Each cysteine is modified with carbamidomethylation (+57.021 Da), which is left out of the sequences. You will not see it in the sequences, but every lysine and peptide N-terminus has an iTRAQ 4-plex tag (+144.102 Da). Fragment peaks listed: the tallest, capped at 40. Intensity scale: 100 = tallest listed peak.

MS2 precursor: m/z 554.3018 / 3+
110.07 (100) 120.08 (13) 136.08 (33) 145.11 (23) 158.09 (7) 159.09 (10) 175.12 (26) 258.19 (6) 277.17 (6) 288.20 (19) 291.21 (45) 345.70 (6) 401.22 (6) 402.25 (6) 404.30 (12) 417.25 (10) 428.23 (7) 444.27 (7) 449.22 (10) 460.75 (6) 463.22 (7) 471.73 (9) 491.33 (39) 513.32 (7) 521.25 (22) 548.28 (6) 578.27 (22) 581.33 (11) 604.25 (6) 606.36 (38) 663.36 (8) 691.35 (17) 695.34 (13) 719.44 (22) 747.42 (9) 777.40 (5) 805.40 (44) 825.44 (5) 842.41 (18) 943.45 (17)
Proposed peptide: FNDGLNHLDSLK (confidence 99%)
Elemental formula: C68[13C]6H117N19[15N]2O22
Calculated mass: 1659.8824 Da
Precursor mass error: +0.7 ppm
Intensity explained: 62%
Backbone bonds with an ion: 9 of 11
Stretches of unproven order: F1-D3
What each peak is: y1 291.21 | y2 404.30 | y3 491.33 | y4 606.36 | y5 719.44 | b3 521.25 | b4 578.27 | b5 691.35 | b6 805.40 | b7 2+ 471.73 | b7-NH3 2+ 463.22 | a5 663.36 | a6 777.40 | Imm-H 110.07 | Imm-F 120.08 | whole tag 145.11

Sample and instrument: Origin (species): Mus musculus. Proteins were cut into peptides with trypsin. MS instrument: Q Exactive.